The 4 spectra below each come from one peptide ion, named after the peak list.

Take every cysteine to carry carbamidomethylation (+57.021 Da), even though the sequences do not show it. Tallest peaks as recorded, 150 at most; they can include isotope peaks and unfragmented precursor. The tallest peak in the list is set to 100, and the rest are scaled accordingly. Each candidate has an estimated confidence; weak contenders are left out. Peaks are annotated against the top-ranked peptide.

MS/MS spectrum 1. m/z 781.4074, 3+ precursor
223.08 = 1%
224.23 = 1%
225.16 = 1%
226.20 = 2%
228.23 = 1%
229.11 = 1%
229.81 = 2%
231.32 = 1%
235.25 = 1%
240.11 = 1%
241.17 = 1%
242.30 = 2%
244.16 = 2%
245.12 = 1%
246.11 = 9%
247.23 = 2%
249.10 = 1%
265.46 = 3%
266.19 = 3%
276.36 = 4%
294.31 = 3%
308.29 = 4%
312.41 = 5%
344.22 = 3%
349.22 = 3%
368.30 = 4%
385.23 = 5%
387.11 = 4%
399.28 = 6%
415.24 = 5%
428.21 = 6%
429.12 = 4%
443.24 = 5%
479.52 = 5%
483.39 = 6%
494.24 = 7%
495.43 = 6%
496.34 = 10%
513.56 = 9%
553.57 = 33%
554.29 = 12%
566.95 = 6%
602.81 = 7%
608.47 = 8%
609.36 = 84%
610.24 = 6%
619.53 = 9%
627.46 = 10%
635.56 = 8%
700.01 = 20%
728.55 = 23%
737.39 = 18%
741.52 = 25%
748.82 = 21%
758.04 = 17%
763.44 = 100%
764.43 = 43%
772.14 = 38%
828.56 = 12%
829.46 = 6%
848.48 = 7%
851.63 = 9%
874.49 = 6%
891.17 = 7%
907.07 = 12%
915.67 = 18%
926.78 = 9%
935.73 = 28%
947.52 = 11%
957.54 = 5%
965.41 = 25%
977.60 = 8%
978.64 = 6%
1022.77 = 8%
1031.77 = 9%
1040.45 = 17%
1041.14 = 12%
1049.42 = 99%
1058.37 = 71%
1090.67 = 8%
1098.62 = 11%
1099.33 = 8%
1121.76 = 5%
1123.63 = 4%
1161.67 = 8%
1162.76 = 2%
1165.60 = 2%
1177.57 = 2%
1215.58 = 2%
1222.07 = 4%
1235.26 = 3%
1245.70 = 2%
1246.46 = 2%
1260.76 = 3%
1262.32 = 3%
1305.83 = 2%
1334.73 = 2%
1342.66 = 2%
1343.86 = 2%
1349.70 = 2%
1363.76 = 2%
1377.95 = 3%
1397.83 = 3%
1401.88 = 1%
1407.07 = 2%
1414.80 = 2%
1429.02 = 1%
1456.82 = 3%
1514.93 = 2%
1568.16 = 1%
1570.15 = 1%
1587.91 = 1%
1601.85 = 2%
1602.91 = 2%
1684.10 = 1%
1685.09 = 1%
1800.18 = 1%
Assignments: [(246.11, "y2 +VK"), (741.52, "y7"), (828.56, "y8 +S"), (1165.60, "y11 +TVH"), (737.39, "y14^2 +NHG"), (915.67, "y17^2 +QDL"), (1022.77, "y19^2 +DV"), (1058.37, "y20^2 +A"), (513.56, "b5"), (1177.57, "b11"), (1377.95, "b13 +TV"), (1514.93, "b14 +H"), (758.04, "b14^2"), (1601.85, "b15 +S"), (1049.42, "b20^2"), (1098.62, "b21^2 +V"), (344.22, "y3-NH3"), (443.24, "y4-NH3"), (627.46, "y6-NH3"), (947.52, "y9-H2O"), (1456.82, "y14-NH3"), (496.34, "b5-NH3"), (1260.76, "b12-H2O"), (700.01, "b20^3 or y20-H2O^3"), (728.55, "y14-H2O^2 or a7"), (748.82, "y21^3 or b14-H2O^2"), (851.63, "y16^2 or b8-H2O"), (965.41, "y18^2 or y9"), (1040.45, "b20-H2O^2 or b20-NH3^2"), (829.46, "y8+i"), (1602.91, "b15+i")]
Match: VKADVQDLNHGTVHSPSPVDVK, probability 0.99
Monoisotopic mass: 2341.2026 Da | Protein: L-lactate dehydrogenase 2 (ldh2, A6QK89) | Stretches of unproven order: V1-K2, D4-V5, Q6-L8, N9-G11, T12-V13, P16-D20

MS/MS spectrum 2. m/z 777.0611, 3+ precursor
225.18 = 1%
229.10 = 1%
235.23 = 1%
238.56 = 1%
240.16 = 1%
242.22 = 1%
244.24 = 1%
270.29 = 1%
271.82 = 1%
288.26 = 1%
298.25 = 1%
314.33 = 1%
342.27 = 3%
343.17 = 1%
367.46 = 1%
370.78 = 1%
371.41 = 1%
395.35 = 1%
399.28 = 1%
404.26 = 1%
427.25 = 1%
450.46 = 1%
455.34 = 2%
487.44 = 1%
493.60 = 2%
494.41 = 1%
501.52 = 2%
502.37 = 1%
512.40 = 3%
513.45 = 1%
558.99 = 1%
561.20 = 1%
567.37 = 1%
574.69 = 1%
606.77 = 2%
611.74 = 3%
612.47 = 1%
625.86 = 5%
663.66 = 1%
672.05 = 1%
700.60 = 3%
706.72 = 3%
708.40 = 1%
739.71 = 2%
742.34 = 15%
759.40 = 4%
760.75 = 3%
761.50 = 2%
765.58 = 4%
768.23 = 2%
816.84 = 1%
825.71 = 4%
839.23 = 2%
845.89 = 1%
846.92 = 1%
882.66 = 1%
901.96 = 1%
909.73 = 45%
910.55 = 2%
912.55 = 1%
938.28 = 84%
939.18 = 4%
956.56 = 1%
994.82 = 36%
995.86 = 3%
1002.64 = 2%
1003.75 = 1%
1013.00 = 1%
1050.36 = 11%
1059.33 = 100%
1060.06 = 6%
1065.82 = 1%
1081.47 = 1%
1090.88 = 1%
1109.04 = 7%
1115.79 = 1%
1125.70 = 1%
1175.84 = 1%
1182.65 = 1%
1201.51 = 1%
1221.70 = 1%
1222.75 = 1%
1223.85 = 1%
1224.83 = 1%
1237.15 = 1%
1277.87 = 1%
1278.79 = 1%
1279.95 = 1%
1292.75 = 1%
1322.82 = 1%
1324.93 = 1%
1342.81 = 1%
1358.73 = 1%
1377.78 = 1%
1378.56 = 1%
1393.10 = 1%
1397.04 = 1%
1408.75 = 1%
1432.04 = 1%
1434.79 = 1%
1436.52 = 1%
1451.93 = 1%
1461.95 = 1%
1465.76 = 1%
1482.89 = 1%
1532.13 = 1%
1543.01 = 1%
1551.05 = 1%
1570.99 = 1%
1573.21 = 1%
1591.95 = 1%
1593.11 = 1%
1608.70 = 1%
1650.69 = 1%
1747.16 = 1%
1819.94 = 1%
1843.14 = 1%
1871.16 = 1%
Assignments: [(760.75, "y12^2"), (909.73, "y15^2 +PAE"), (938.28, "y16^2 +G"), (625.86, "y16^3"), (994.82, "y17^2 +I"), (1059.33, "y18^2 +E"), (706.72, "y18^3"), (1109.04, "y19^2 +V"), (739.71, "y19^3"), (342.27, "b3 +IVE"), (512.40, "b5 +IG"), (759.40, "y6-NH3"), (1050.36, "y18-H2O^2"), (513.45, "b5+i")]
Match: IVEIGPAEEIYQNPLHDYTK, probability 0.90
Monoisotopic mass: 2328.1638 Da | Protein: Oligopeptide ABC transporter, ATP-binding protein (oppF, A0A0H3KBU5) | Stretches of unproven order: P6-E8, E9-K20

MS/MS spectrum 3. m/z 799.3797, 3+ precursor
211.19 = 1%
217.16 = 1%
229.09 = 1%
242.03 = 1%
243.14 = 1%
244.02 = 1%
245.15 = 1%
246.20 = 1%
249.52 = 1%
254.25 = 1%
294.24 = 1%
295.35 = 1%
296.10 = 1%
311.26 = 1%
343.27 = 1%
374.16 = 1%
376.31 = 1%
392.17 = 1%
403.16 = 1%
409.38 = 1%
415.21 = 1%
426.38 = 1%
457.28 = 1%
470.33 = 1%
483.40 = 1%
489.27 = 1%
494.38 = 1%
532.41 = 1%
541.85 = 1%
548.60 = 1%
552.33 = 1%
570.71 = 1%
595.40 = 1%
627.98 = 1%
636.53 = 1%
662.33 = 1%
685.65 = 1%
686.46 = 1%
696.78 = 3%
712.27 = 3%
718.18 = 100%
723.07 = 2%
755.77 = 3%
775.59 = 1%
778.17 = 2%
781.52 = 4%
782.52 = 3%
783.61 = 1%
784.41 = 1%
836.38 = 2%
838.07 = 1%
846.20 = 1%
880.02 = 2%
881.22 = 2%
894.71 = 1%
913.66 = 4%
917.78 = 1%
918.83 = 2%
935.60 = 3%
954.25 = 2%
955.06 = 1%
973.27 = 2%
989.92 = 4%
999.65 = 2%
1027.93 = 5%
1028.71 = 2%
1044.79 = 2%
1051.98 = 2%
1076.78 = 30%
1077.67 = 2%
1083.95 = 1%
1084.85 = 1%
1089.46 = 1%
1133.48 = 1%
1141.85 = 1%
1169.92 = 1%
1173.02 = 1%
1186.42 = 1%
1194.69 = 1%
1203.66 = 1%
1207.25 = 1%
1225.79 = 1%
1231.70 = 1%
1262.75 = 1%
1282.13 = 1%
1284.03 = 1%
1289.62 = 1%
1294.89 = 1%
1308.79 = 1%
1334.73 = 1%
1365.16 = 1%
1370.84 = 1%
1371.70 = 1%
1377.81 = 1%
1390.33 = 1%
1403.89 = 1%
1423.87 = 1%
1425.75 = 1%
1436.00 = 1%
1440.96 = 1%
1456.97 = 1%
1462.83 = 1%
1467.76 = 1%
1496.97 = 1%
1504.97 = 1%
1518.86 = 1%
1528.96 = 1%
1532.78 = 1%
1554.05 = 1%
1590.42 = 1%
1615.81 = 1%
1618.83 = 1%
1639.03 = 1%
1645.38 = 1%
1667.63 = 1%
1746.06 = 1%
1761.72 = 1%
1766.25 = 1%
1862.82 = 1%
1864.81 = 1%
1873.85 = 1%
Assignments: [(881.22, "y7"), (1027.93, "y17^2"), (1076.78, "y18^2 +P"), (718.18, "y18^3"), (755.77, "y19^3 +L"), (989.92, "b17^2"), (1044.79, "b18-H2O^2")]
Match: MLPM(+15.99)FSEELVNHAVSYLEDR, probability 0.85
Monoisotopic mass: 2395.1188 Da | Protein: Type II NADH:quinone oxidoreductase (SAV0941, Q99VE0) | Stretches of unproven order: M4-A13, V14-L17, E18-R20

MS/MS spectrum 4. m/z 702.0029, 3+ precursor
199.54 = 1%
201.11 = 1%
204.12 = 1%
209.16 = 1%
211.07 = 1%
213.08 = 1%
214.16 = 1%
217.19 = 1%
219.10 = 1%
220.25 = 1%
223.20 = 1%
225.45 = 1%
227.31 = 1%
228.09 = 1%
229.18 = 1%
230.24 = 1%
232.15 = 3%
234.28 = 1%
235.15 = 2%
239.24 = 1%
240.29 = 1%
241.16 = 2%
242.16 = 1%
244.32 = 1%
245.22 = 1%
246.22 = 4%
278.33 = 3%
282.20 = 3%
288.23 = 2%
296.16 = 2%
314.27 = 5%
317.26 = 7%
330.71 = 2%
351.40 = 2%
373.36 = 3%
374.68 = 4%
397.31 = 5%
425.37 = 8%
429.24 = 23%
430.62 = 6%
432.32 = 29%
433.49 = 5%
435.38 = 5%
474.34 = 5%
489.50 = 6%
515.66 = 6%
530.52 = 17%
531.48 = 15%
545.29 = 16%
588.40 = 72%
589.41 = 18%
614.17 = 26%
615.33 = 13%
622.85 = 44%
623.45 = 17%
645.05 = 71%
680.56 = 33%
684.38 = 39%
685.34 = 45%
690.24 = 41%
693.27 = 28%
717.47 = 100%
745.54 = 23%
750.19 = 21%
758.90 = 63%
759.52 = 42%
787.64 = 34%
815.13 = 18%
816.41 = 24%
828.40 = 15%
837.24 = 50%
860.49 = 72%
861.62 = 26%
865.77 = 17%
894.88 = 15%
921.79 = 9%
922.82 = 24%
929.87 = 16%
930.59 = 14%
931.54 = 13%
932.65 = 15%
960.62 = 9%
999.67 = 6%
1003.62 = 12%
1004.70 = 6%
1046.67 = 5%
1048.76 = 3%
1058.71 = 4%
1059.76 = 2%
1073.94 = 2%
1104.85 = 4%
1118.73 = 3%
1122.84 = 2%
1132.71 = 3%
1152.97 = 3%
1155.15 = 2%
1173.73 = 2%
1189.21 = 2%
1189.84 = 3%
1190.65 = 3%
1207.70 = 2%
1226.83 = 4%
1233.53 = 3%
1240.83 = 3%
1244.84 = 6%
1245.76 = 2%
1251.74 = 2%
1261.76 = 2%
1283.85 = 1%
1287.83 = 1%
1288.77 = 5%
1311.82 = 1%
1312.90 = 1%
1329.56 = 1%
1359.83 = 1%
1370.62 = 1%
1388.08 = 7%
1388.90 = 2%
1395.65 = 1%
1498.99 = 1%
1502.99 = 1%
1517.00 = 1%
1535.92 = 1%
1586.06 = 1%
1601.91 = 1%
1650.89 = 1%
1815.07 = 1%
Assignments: [(246.22, "y2 +AR"), (317.26, "y3 +A"), (432.32, "y4 +D"), (588.40, "y6 +GV"), (717.47, "y7 +E"), (931.54, "y9 +DV"), (1046.67, "y10 +D"), (622.85, "y12^2 +PT"), (680.56, "y13^2 +D"), (474.34, "b4"), (545.29, "b5 +A"), (745.54, "b7 +EA"), (373.36, "b7^2"), (860.49, "b8 +D"), (1058.71, "b10 +PT"), (1288.77, "b12 +DD"), (645.05, "b12^2"), (758.90, "b14^2 +VE"), (787.64, "b15^2 +G"), (837.24, "b16^2 +V"), (894.88, "b17^2 +D"), (929.87, "b18^2 +A"), (685.34, "b13-H2O^2"), (750.19, "b14-H2O^2"), (433.49, "y4+i"), (589.41, "y6+i"), (861.62, "b8+i"), (1059.76, "b10+i")]
Match: RLGFAEADPTDDVEGVDAAR, probability 0.99
Monoisotopic mass: 2102.9869 Da | Protein: Homoserine dehydrogenase (metL, A0A0H3K8E1) | Stretches of unproven order: R1-F4, E6-A7, P9-T10, A19-R20

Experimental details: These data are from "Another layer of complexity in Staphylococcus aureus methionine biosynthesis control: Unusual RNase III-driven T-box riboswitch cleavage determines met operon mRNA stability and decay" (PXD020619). Sample origin: Staphylococcus aureus subsp. aureus str. Newman. Protein cleavage by trypsin. MS2 resolution: low (0.5 m/z tolerance).